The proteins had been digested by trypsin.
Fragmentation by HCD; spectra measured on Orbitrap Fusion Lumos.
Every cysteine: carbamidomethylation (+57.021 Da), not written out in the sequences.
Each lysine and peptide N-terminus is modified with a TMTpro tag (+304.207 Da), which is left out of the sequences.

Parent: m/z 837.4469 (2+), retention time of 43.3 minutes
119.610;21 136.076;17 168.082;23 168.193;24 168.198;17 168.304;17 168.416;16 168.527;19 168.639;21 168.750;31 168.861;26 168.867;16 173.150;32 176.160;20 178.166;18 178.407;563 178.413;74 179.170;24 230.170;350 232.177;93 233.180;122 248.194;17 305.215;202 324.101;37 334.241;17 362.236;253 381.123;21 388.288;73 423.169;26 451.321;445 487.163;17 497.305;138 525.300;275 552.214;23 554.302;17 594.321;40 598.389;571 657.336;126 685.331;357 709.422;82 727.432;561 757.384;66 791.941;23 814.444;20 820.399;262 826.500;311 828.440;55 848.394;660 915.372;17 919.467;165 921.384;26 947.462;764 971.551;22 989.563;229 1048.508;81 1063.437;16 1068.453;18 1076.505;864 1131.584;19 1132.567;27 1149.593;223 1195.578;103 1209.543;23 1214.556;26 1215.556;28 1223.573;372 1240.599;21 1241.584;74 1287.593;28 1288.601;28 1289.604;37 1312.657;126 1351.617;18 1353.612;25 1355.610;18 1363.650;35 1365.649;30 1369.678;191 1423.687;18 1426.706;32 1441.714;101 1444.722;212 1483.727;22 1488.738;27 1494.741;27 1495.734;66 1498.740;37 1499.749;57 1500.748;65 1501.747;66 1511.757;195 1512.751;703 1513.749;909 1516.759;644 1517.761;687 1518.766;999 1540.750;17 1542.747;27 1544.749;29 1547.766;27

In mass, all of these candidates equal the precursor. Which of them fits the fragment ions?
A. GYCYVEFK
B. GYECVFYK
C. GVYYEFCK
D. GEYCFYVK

A, i.e. GYCYVEFK. Ion types: b and y; matched: 14 for A, 6 for B, 4 for C and 4 for D.

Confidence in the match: firm
Explained peaks:
1076.505  b6
947.462  b5
848.394  b4
598.389  y2
727.432  y3
451.321  y1
1223.573  b7
685.331  b3
826.500  y4
525.300  b2
820.399  a4
362.236  b1
989.563  y5
1149.593  y6
305.215  cleaved tag
919.467  a5
497.305  a2
657.336  a3
1312.657  y7
1195.578  a7
709.422  y3-H2O
1048.508  a6
828.440  p-H2O++
324.101  int(YC)
1132.567  y6-NH3
423.169  int(CYV)
552.214  int(CYVE)
971.551  y5-H2O
1131.584  y6-H2O
487.163  int(YCY)
136.076  immonium Y
334.241  a1